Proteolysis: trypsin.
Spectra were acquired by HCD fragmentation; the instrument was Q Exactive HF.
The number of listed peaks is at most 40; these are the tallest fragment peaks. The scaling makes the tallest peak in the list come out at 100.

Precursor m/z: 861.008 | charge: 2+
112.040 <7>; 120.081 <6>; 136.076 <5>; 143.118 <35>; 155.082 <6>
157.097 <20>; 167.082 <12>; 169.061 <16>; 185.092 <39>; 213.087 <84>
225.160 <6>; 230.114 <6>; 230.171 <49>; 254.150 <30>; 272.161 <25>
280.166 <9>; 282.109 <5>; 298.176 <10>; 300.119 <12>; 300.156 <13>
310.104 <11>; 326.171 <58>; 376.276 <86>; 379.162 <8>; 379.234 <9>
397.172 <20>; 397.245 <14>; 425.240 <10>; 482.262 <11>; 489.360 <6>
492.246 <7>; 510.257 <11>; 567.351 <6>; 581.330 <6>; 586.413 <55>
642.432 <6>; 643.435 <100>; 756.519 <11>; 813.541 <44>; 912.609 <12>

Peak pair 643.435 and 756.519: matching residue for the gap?
The spacing comes out at 113.084. That corresponds to leucine or isoleucine (L/I), residue mass 113.084.

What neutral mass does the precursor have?
The m/z less the proton mass (1.00728), all multiplied by 2, is 1720.001 Da.

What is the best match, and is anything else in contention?
(ac)-SGIPSPDLVGLGPLK(tmt)
P(correct): 99%

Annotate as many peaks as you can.
y1 = 376.276, y2 = 489.360, y3 = 586.413, y4 = 643.435, y5 = 756.519, y6 = 813.541, y7 = 912.609, b3 = 300.156, b2-H2O = 169.061, a3 = 272.161, internal-GP = 155.082, internal-VG = 157.097, internal-PS-H2O = 167.082, internal-PS = 185.092, internal-PD = 213.087, internal-IPS-H2O = 280.166, internal-SPD-H2O = 282.109, internal-IPS = 298.176, internal-SPD = 300.119, internal-PDL = 326.171, internal-PSPD = 397.172, internal-PDLV = 425.240, internal-PDLVG = 482.262, internal-PSPDL = 510.257, tag ion = 230.171

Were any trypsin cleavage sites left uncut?
No.

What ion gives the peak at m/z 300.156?
m/z 300.156 = b3; the first 3 residues (SGI), charge 1+.